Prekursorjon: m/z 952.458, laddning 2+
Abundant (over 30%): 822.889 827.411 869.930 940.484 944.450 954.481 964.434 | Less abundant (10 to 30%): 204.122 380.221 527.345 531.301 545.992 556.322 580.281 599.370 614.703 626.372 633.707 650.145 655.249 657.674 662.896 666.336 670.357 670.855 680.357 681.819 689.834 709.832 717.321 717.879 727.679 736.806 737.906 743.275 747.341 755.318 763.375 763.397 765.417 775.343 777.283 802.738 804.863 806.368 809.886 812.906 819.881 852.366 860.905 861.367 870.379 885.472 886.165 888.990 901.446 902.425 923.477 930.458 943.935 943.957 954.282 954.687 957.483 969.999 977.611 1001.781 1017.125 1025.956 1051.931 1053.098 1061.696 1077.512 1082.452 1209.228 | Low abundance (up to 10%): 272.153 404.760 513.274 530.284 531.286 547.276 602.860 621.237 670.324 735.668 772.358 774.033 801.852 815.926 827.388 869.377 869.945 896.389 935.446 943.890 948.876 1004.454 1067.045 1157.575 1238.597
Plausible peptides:
1) TKWNPEALPSNTGEVNF	confident, 99%
Modifications: none; Elemental formula: C85H126N22O28; Calculated monoisotopic mass: 1902.9112 Da; Cleavages seen: 8 of 16; Protein match: Glycogen debranching enzyme (AGL, P35573); Position in protein: 678-694; Organism: Homo sapiens; Stretches of unproven order: T1-N4, P5-A7, P9-N11, G13-E14
Identified fragments: 530.28 is b4; 670.32 is b12++; 689.83 is b13-H2O++; 763.38 is b14++; 812.91 is b15++; 827.41 is b7; 860.91 is b16-H2O++; 869.93 is b16++; 923.48 is b8-NH3; 940.48 is b8; 943.96 is p-NH3++; 944.45 is p-NH3++ 13C; 964.43 is y9; 1077.51 is y10; 1238.60 is b11

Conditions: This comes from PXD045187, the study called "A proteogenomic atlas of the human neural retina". Organism of origin: Homo sapiens. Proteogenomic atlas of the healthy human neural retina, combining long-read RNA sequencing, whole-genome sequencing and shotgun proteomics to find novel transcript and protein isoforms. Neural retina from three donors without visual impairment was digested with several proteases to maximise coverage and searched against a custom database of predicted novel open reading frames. Recorded for this sample: material: neural retina; clinical group: healthy (no visual impairment). The sample was digested using chymotrypsin. Acquired on timsTOF Pro 2.